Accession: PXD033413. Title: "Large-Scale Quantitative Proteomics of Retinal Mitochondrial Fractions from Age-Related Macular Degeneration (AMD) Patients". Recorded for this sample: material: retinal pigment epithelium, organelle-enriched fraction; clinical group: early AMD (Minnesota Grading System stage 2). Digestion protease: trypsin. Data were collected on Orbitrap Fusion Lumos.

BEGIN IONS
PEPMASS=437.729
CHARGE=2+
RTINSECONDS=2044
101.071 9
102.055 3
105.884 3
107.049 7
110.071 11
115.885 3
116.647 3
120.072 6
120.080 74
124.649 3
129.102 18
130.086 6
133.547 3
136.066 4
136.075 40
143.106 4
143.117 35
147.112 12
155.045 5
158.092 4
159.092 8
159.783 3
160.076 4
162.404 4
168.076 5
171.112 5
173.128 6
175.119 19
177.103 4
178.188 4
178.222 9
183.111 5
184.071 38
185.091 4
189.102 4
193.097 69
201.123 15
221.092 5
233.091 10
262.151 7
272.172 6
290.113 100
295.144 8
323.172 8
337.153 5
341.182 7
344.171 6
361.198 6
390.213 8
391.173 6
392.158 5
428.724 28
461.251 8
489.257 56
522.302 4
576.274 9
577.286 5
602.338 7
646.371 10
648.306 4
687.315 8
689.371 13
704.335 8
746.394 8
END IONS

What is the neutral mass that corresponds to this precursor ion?
873.443 Da [(m/z − 1.00728) × 2].

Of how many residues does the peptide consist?
Number of residues: 8.

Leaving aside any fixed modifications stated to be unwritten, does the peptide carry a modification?
Modifications to report: none.

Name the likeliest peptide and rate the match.
QGSIGAWR [0.99]

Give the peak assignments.
y(4) at 489.257, precursor-H2O 2+ at 428.724, y(1) at 175.119, y(6) at 689.371, a(1) at 101.071, imm. W at 159.092, y(7) at 746.394, y(5) at 602.338, y(2)-NH3 at 344.171, y(2) at 361.198, b(2)-H2O at 168.076, a(2) at 158.092